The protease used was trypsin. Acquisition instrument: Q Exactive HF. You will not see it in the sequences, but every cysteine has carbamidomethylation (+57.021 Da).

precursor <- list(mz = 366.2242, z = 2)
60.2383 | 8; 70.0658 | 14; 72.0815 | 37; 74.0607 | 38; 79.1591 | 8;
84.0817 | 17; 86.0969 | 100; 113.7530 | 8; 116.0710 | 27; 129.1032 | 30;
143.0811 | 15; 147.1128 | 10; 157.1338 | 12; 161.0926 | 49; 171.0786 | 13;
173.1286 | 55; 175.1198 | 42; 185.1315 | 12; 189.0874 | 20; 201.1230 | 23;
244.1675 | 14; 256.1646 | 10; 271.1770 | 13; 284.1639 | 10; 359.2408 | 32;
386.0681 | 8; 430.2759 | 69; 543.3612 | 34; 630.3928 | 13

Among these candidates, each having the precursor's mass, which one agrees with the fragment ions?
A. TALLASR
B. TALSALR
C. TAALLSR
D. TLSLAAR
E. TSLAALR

Candidate E, TSLAALR.

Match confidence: secure, 99%
Interpreted peaks:
m/z 74.0607: a_1
m/z 86.0969: imm L/I
m/z 143.0811: internal-AA
m/z 161.0926: a_2
m/z 171.0786: b_2-H2O
m/z 173.1286: internal-SL-CO
m/z 175.1198: y_1
m/z 189.0874: b_2
m/z 201.1230: internal-SL
m/z 256.1646: internal-LAA
m/z 271.1770: y_2-NH3
m/z 284.1639: b_3-H2O
m/z 359.2408: y_3
m/z 430.2759: y_4
m/z 543.3612: y_5
m/z 630.3928: y_6